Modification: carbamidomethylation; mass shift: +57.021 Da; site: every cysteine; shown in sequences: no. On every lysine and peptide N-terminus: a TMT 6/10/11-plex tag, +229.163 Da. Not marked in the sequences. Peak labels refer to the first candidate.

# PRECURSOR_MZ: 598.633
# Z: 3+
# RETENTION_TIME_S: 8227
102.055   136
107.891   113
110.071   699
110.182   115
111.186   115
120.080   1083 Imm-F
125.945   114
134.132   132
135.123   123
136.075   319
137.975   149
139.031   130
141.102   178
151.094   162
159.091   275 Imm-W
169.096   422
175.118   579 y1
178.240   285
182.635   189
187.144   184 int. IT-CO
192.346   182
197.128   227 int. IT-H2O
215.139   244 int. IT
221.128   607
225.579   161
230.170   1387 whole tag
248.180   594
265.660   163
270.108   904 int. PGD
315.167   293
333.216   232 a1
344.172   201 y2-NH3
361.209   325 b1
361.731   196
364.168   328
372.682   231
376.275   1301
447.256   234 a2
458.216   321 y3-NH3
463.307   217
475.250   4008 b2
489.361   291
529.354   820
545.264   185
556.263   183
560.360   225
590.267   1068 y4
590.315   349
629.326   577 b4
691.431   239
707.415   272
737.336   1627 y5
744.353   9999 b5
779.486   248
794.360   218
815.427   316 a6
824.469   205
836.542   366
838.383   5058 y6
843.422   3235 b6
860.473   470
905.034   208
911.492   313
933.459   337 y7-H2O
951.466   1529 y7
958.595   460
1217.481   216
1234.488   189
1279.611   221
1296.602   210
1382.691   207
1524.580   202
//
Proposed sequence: MNPGDVITFDNWR (0.99)
Elemental formula: C77[13C]4H121N20[15N]O23S | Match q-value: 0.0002 | Protein: gamma-butyrobetaine dioxygenase (BBOX1, A0ABI7XT10) | Organism: Felis catus | Order not fixed by the main ion series: P3-G4, D10-W12

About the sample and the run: Organism of origin: Felis catus. Conditions of this sample: material: kidney medulla. The digesting enzyme was trypsin. Instrument used: Orbitrap Fusion Lumos.